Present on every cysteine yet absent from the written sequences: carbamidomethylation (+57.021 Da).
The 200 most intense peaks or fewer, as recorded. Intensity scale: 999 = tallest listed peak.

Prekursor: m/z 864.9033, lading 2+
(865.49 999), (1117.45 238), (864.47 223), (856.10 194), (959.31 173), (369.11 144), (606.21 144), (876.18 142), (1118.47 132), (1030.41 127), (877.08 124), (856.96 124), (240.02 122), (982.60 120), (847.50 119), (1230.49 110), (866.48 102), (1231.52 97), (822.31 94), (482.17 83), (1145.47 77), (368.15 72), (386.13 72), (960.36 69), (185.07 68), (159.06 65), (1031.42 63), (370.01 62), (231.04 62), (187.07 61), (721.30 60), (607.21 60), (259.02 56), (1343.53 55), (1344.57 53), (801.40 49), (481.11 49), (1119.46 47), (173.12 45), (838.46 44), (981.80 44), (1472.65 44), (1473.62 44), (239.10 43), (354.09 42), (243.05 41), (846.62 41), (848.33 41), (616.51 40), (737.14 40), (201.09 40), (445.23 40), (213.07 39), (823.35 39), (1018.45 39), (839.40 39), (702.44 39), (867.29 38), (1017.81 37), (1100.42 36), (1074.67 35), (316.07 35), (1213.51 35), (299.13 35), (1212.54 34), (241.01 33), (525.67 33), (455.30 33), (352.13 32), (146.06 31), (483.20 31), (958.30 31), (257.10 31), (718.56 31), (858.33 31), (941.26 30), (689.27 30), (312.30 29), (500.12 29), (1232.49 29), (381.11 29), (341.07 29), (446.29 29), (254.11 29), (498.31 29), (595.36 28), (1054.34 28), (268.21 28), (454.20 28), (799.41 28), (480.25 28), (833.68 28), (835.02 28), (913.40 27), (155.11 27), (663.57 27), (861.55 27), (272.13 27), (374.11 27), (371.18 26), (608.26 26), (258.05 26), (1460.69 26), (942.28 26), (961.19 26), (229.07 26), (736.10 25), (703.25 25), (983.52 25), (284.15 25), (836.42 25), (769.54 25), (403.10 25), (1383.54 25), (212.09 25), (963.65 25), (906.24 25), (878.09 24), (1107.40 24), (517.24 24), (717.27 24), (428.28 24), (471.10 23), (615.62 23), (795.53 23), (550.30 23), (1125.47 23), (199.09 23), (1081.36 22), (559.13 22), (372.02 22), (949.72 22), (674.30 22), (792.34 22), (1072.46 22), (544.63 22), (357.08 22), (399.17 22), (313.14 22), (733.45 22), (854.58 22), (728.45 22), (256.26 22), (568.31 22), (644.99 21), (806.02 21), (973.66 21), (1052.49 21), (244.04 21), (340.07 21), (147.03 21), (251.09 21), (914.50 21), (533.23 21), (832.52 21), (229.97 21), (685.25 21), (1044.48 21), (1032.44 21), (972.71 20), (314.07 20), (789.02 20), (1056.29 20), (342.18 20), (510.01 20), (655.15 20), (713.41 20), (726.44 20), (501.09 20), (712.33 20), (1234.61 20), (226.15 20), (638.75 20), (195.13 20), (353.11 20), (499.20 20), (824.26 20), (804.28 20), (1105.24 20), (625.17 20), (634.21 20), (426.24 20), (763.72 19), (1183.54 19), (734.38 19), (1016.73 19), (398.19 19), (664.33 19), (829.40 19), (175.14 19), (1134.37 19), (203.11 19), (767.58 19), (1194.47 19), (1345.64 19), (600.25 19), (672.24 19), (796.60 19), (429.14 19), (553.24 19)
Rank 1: QQELLSAHTDFCNR(+10), 0.99
Chemical formula: C65[13C]6H111N19[15N]4O25S | Calculated monoisotopic mass: 1727.7925 Da | Explained intensity: 29% | Cleavages seen: 11 of 13 | Protein: E3 ubiquitin-protein ligase ZNF598 (ZNF598, Q86UK7) | Location: 824-837 | Protein's organism: Homo sapiens | Stretches of unproven order: F11-C12
Fragment ions: y9 at 1117.45, parent-H2O++ at 856.10, y7 at 959.31, b3-NH3 at 369.11, y4 at 606.21, y9 13C at 1118.47, y8 at 1030.41, b2-NH3 at 240.02, y10 at 1230.49, y10 13C at 1231.52, y6 at 822.31, b4-NH3 at 482.17, b3-H2O at 368.15, b3 at 386.13, y7 13C at 960.36, y1 at 185.07, y8 13C at 1031.42, y5 at 721.30, y4 13C at 607.21, y11 at 1343.53, y11 13C at 1344.57, y12 at 1472.65, y12 13C at 1473.62, b2-H2O at 239.10, y6 13C at 823.35, y2 at 299.13, b4-NH3 13C at 483.20, b2 at 257.10, b5-NH3 at 595.36, a2 at 229.07, b4 at 499.20, y6-H2O at 804.28, b10-H2O++ at 553.24

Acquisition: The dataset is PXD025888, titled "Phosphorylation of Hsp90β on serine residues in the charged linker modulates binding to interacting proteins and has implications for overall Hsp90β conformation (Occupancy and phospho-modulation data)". Sample from Homo sapiens. Mass spectrometer: Orbitrap Fusion. Fragment tolerance: 0.5 m/z.